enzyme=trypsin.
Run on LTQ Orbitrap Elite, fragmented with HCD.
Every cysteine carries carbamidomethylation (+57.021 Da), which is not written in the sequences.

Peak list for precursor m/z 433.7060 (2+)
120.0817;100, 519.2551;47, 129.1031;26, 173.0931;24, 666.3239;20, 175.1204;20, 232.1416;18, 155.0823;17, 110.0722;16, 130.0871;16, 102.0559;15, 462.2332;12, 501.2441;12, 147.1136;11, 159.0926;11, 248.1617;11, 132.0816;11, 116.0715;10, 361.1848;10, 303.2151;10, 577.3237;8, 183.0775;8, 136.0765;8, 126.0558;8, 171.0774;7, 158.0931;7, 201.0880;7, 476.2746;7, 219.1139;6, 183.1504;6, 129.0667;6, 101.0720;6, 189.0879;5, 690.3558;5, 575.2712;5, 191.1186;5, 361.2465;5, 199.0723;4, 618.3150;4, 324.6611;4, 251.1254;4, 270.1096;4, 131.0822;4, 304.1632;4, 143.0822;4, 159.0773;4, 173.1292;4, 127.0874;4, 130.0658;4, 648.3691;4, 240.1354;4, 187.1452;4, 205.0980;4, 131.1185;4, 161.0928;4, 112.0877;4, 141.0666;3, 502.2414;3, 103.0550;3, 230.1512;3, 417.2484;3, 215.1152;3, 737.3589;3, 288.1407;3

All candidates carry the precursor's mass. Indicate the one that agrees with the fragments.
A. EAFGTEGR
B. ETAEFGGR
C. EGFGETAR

Which one? A, EAFGTEGR. Matched b and y ions stand at 8 for A, 3 for B and 2 for C.

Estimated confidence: 99%
Assigned peaks:
175.1204  y1
232.1416  y2
361.1848  y3
462.2332  y4
519.2551  y5
666.3239  y6
737.3589  y7
201.0880  b2
158.0931  y1-NH3
215.1152  y2-NH3
501.2441  y5-H2O
251.1254  y5-H2O²⁺
324.6611  y6-H2O²⁺
183.0775  b2-H2O
102.0559  a1
173.0931  a2
131.0822  internal GT-CO
141.0666  internal GT-H2O
159.0773  internal GT
191.1186  internal AF-CO
205.0980  internal FG
219.1139  internal AF
112.0877  imm. R-NH3
120.0817  imm. F